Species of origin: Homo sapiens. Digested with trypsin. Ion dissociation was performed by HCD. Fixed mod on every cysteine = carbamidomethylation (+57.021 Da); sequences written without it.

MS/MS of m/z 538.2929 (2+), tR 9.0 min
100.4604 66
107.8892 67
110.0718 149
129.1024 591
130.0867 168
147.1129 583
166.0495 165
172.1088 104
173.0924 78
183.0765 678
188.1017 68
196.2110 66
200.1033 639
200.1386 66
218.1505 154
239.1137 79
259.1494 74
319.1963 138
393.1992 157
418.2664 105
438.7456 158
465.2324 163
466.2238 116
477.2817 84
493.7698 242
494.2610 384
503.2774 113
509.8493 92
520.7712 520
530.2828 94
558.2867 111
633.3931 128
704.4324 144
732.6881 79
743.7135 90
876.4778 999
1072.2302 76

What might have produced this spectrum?
AQGDASKVTAK (very high, 99%)

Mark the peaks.
- y1-H2O+, 129.1024
- y1-NH3+, 130.0867
- y1+, 147.1129
- a2+, 172.1088
- internal TA, 173.0924
- b2-NH3+, 183.0765
- b2+, 200.1033
- y2-H2O+, 200.1386
- y2+, 218.1505
- b3-H2O+, 239.1137
- y3+, 319.1963
- y4+, 418.2664
- y9++, 438.7456
- b10++, 465.2324
- y10-H2O++, 493.7698
- y10-NH3++, 494.2610
- y6+, 633.3931
- y7+, 704.4324
- y9+, 876.4778

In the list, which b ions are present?
b2 and b10.

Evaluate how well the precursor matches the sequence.
Since the calculated m/z is 538.2907, the error works out to +4.0 ppm.

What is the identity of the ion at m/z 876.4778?
The ion y9+ accounts for m/z 876.4778: the last 9 residues (GDASKVTAK), charge 1+.

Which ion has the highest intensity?
What appears at m/z 876.4778 is y9+, namely the last 9 residues (GDASKVTAK), charge 1+.